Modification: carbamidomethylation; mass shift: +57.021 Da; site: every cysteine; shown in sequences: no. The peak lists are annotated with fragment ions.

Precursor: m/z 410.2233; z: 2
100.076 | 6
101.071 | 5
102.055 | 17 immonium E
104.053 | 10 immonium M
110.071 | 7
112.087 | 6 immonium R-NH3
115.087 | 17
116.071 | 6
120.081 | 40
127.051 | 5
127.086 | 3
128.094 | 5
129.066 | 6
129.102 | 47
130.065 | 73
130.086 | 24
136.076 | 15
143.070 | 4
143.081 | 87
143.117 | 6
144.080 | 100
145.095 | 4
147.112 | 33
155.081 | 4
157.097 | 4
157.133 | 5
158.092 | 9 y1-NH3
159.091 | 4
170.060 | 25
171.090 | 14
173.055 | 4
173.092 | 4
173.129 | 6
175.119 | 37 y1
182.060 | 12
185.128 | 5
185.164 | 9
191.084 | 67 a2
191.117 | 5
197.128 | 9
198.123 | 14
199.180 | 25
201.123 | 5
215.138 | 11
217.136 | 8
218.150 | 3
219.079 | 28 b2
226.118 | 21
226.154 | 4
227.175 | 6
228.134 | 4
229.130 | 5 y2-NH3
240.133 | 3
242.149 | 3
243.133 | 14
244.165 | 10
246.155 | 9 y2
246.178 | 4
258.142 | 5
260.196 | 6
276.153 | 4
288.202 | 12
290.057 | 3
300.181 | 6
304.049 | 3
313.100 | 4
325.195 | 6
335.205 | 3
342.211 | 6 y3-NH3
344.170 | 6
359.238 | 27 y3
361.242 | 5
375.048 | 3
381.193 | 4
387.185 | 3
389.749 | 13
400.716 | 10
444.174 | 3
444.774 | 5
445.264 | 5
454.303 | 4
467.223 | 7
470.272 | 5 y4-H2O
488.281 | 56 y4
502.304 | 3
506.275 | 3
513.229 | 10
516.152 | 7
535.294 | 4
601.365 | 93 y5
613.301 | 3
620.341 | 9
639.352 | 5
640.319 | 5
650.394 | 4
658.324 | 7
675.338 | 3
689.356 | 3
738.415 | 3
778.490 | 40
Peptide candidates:
1. SMIELAR, probability 0.98
Mods: none
Elemental formula: C34H62N10O11S
Precursor mass error: +0.0 ppm
Observed mass: 818.432 Da
Residues the ladder does not order: S1-M2

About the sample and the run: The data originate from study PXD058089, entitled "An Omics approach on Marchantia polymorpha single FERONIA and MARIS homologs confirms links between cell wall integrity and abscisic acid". The biological source of the sample is Marchantia polymorpha. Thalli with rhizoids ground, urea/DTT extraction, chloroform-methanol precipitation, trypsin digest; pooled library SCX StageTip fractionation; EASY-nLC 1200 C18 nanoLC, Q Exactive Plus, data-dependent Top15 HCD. The sample: run type: fraction series; material: thallus with rhizoids; pooled conditions: Tak-1, Tak-2, Mpfer-1, Mpmri-1; extract: strong cation exchange fractionation; fraction: SCX fraction 8. Enzymatic digestion was performed using trypsin. Peptides were fragmented with HCD and the spectra were recorded on Q Exactive Plus.